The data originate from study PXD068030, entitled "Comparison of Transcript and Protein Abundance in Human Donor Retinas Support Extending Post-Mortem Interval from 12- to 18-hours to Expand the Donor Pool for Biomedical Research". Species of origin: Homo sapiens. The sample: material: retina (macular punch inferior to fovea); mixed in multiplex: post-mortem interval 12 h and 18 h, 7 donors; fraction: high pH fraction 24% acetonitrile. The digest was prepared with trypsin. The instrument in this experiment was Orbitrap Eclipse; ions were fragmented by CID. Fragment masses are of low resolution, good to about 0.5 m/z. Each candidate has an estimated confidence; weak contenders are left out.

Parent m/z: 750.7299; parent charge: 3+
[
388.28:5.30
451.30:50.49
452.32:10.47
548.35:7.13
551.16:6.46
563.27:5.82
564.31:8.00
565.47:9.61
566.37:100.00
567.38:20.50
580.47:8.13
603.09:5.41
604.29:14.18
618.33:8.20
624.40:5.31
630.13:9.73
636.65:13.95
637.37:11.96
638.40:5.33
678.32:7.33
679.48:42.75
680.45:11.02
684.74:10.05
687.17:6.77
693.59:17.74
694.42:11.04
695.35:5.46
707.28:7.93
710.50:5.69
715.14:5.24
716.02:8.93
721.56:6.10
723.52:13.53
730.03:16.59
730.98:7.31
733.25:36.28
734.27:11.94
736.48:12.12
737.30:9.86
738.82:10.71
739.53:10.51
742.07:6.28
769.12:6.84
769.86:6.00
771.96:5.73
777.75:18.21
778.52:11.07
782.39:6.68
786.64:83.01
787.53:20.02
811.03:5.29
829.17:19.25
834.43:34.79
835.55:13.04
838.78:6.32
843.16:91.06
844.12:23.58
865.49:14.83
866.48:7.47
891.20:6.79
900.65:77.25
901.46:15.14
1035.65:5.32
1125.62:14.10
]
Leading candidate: IGHENGEFQIFLDALDK(+304.21) (0.99)
Mods: a TMTpro tag on K17
Calculated mass: 2249.1653 Da
Matched intensity: 51%
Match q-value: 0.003
Observed mass: 2249.168 Da
Identified fragments:
451.30: y1
566.37: y2
679.48: y3
865.49: y5
1125.62: y7
551.16: b5
693.59: b12^2+
786.64: b14^2+
843.16: b15^2+
900.65: b16^2+
548.35: y2-18
452.32: y1 iso1
567.38: y2 iso1
680.45: y3 iso1